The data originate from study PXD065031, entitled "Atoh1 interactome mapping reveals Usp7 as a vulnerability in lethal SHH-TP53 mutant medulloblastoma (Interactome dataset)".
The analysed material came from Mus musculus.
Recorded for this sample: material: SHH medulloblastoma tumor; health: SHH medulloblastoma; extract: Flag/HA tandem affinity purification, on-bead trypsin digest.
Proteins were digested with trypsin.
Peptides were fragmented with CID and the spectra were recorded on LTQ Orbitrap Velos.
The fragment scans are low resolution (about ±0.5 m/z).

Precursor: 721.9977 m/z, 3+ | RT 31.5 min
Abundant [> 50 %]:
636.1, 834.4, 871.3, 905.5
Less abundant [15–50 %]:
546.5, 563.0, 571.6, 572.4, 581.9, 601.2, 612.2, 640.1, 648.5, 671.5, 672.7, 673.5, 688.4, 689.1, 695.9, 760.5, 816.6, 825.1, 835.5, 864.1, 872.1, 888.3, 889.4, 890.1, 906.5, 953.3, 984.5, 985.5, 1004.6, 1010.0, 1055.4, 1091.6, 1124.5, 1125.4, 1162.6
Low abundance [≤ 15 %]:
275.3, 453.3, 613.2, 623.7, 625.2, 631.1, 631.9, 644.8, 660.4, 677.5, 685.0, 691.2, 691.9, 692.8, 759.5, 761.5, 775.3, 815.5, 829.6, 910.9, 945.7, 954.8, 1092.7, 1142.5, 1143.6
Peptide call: EEKEDEEIASVADAEEDKK
Probability correct: 0.99
Next best: nothing close
Monoisotopic mass: 2162.9703 Da
Precursor error: +0.5 ppm
Explained intensity: 44%
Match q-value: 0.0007
Protein match: Transcription factor E2-alpha (Tcf3, P15806)
Position in protein: 498-516
Taxon: Mus musculus
Precursor neutral mass: 2162.971 Da
Residues the ladder does not order: K3-E4, D5-E6, E7-I8, D13-A14
Fragment ions: 275.3: y2 | 453.3: y8++ | 546.5: y10++ | 581.9: y11++ | 636.1: y17+++ | 648.5: y5 | 760.5: b6 | 825.1: y15++ | 834.4: y7 | 835.5: y7 13C | 888.3: b16++ | 905.5: y8 | 906.5: y8 13C | 945.7: b17++ | 984.5: b8-H2O | 1004.6: y9 | 1091.6: y10 | 1092.7: y10 13C | 1162.6: y11